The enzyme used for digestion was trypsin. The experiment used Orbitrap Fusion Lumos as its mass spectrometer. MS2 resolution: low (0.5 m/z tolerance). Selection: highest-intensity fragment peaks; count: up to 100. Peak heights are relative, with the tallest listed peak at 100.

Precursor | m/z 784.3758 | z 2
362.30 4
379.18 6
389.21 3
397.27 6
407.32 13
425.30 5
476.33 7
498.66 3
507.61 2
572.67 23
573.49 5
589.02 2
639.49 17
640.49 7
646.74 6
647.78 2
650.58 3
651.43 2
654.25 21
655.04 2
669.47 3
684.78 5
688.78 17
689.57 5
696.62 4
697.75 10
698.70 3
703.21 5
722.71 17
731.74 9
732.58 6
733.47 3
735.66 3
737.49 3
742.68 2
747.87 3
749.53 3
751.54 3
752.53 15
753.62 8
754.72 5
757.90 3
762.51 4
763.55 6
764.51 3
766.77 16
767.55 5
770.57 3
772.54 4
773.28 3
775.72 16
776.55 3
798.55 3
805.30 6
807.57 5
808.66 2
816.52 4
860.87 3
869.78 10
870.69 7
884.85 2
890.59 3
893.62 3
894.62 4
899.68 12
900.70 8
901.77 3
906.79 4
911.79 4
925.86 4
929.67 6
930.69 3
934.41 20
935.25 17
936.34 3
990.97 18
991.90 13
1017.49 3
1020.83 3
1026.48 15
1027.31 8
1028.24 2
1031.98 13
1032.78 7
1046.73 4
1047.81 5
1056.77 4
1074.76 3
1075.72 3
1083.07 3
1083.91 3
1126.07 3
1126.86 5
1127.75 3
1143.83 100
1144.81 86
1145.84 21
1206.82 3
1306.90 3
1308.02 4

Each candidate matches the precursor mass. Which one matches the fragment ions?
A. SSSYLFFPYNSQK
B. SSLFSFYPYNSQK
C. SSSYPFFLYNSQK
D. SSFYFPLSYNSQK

Result: C, SSSYPFFLYNSQK. Count of matched b and y ions: 11 for A, 10 for B, 16 for C and 8 for D.

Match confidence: 99%
Labelled peaks:
362.30	y3
397.27	a4
407.32	b4-H2O
425.30	b4
476.33	y4
572.67	y9²⁺
639.49	y5
640.49	y5 13C
654.25	y10²⁺
669.47	b6
697.75	y11²⁺
752.53	y6
753.62	y6 13C
775.72	prec-H2O²⁺
798.55	b7-H2O
816.52	b7
899.68	y7
900.70	y7 13C
929.67	b8
930.69	b8 13C
1046.73	y8
1143.83	y9
1144.81	y9 13C
1206.82	b10
1306.90	y10